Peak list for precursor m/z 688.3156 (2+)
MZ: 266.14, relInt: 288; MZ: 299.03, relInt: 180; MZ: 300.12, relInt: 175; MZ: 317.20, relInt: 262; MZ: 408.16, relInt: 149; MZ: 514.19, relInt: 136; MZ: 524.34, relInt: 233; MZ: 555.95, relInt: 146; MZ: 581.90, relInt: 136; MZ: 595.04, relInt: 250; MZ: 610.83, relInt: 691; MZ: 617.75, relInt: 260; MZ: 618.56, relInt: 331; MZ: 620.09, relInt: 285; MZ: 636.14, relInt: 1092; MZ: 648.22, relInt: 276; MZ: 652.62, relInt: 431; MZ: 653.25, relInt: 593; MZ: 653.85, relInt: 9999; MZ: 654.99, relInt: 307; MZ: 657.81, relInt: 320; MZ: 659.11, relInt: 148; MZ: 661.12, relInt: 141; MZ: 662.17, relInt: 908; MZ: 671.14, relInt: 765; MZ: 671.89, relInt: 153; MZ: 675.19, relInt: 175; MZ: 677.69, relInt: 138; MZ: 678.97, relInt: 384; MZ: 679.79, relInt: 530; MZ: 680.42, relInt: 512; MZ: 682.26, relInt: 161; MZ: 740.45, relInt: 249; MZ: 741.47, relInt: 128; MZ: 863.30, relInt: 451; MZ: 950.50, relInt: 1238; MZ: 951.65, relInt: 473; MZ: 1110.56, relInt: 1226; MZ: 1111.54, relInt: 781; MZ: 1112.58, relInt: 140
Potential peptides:
1. HQC[Carbamidomethyl]PISEAMFR [99%]
Modified residues: carbamidomethylation on C3
Error: -0.5 ppm
Explained intensity: 29%
Stretches of unproven order: P4-I5, A8-R11
Assigned peaks:
m/z 266.14: b2
m/z 524.34: y4
m/z 610.83: y10-H2O²⁺
m/z 620.09: y10²⁺
m/z 636.14: b5
m/z 653.25: y5
m/z 740.45: y6
m/z 741.47: y6 isotope
m/z 950.50: y8
m/z 951.65: y8 isotope
m/z 1110.56: y9
m/z 1111.54: y9 isotope

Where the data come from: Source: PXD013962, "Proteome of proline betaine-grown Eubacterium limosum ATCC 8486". The sample was taken from Eubacterium limosum. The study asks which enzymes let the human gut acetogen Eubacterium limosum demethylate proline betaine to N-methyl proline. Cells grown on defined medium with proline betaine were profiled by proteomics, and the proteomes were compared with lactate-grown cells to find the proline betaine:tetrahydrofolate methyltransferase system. Recorded for this sample: strain: ATCC 8486; material: cells; medium: defined medium with 50 mM proline betaine; treatment: growth substrate proline betaine. Enzymatic digestion was performed using trypsin. The mass spectrometer was Orbitrap Fusion. Fragments were measured at unit resolution, so match them within 0.5 m/z.